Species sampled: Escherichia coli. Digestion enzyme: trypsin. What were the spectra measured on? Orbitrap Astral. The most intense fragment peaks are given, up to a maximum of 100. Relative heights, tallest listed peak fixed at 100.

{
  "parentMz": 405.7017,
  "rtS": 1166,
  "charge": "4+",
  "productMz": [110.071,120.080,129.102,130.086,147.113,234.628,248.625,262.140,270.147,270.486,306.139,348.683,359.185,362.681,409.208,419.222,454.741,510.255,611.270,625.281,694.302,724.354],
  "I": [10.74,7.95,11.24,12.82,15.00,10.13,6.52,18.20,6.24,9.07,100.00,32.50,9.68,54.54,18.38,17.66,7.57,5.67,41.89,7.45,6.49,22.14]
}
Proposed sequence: RAMHDIIASDTFDK (0.99)
PTMs: none
Theoretical neutral mass: 1618.7773 Da
Precursor error: +0.2 ppm
Protein match: Periplasmic chaperone Spy (spy, Q8XDZ4)
Neutral mass: 1618.778 Da
Peak assignments: 110.071 (imm(H)), 120.080 (imm(F)), 129.102 (y_1-H2O), 130.086 (y_1-NH3), 147.113 (y_1), 248.625 (b_4^2+), 262.140 (y_2), 306.139 (b_5^2+), 359.185 (b_3), 362.681 (b_6^2+), 409.208 (y_3), 419.222 (b_7^2+), 454.741 (b_8^2+), 510.255 (y_4), 611.270 (b_5), 625.281 (y_5), 694.302 (y_6-H2O), 724.354 (b_6)